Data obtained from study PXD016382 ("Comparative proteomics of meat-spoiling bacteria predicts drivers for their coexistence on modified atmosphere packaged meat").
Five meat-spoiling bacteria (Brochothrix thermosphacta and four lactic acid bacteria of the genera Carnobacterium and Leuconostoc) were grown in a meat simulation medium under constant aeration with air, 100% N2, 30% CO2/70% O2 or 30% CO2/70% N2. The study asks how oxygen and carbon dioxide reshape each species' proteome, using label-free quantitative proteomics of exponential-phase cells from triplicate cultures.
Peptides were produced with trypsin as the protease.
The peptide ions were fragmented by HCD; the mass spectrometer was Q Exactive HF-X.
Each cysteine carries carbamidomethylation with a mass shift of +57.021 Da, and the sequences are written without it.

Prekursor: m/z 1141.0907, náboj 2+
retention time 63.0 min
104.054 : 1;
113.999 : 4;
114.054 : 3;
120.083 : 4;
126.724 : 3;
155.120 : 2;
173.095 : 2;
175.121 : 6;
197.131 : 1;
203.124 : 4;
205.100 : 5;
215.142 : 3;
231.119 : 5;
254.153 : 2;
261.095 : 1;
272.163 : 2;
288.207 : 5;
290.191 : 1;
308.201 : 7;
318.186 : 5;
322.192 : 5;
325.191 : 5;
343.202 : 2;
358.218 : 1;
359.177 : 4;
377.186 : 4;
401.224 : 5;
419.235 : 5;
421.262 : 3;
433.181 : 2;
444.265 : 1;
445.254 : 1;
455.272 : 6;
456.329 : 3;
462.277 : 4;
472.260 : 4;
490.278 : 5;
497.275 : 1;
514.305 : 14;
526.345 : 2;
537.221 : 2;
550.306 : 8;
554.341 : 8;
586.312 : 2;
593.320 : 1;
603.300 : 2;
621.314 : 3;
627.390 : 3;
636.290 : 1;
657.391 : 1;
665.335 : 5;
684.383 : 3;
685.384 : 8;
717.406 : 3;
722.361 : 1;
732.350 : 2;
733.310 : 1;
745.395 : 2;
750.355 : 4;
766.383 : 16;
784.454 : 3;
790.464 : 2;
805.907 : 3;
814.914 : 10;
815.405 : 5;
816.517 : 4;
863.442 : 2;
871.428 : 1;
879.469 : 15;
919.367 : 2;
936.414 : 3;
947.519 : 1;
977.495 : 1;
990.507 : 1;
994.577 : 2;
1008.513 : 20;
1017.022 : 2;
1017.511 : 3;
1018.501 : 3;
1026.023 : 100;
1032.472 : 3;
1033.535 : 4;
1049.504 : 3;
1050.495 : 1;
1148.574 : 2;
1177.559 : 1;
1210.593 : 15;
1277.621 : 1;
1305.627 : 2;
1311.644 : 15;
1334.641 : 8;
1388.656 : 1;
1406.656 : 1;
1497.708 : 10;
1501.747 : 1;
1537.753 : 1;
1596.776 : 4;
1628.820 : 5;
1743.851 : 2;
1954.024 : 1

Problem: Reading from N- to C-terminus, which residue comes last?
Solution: Arginine (R).

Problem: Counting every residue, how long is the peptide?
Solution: The peptide has 19 residues.

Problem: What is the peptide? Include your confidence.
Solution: VMPPLFVYGEDNEYLPEIR
Probability correct: 0.90

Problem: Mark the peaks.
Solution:
* 104.054 = immonium M
* 120.083 = immonium F
* 175.121 = y1
* 203.124 = a2
* 231.119 = b2
* 288.207 = y2
* 308.201 = int. PPL
* 358.218 = int. PLF
* 455.272 = int. PPLF
* 497.275 = y4-NH3
* 514.305 = y4
* 554.341 = int. PPLFV
* 627.390 = y5
* 657.391 = a6
* 685.384 = b6
* 717.406 = int. PPLFVY
* 784.454 = b7
* 790.464 = y6
* 947.519 = b8
* 977.495 = y16^2
* 1017.022 = y17-H2O^2
* 1017.511 = y17-NH3^2
* 1026.023 = y17^2
* 1148.574 = y9
* 1277.621 = y10
* 1334.641 = y11
* 1497.708 = y12
* 1596.776 = y13
* 1743.851 = y14

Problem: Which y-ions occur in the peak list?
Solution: y1, y2, y4, y5, y6, y9, y10, y11, y12, y13, y14, y16 and y17.

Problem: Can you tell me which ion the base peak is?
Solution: mz=1026.023; ion=y17^2; description=the last 17 residues (PPLFVYGEDNEYLPEIR), charge 2+

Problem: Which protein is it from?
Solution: tRNA1(Val) (Adenine(37)-N6)-methyltransferase (MX635_01600, A0AAW8R5L3, Carnobacterium divergens), residues 225 to 243 (shared; other genes: 1).